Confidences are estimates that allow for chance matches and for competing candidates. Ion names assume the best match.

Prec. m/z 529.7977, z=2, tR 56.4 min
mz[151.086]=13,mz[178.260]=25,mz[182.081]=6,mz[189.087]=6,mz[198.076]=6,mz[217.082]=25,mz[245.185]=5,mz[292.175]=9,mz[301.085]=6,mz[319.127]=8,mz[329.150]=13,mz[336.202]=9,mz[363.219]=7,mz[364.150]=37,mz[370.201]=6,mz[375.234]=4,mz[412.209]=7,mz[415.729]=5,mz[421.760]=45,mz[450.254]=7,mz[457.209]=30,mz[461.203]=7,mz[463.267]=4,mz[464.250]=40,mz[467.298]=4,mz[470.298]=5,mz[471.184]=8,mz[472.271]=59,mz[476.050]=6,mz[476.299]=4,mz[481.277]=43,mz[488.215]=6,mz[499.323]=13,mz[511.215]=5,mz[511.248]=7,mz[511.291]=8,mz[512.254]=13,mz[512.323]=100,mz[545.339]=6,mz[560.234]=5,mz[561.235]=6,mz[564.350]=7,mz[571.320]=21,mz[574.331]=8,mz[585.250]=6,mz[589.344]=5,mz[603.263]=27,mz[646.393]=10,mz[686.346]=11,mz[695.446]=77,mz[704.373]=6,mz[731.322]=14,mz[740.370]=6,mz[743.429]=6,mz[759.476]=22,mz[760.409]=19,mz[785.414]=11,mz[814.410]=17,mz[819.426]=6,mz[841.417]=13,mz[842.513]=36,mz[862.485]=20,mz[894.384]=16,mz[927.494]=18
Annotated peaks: {"695.446": "y6", "421.760": "y7^2+", "464.250": "b8^2+", "364.150": "b3", "842.513": "y7", "217.082": "b2", "927.494": "b8", "814.410": "b7", "686.346": "b6", "461.203": "b4", "564.350": "internal PKPQI", "189.087": "a2", "245.185": "y2", "470.298": "y4", "467.298": "internal KPQI"}
Peptide call: SEFPKPQIL
Probability: 99%
PTMs: none | Molecular formula: C50H79N11O14 | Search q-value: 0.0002 | Species: Homo sapiens

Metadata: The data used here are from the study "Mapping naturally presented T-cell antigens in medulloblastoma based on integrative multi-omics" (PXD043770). The material is from Homo sapiens. Experimental condition: material: brain tumor tissue; clinical group: medulloblastoma; extract: HLA class I immunoprecipitation (W6/32). The peptides were analyzed without enzymatic digestion. The mass spectrometer used was Orbitrap Fusion Lumos, with CID as the fragmentation method.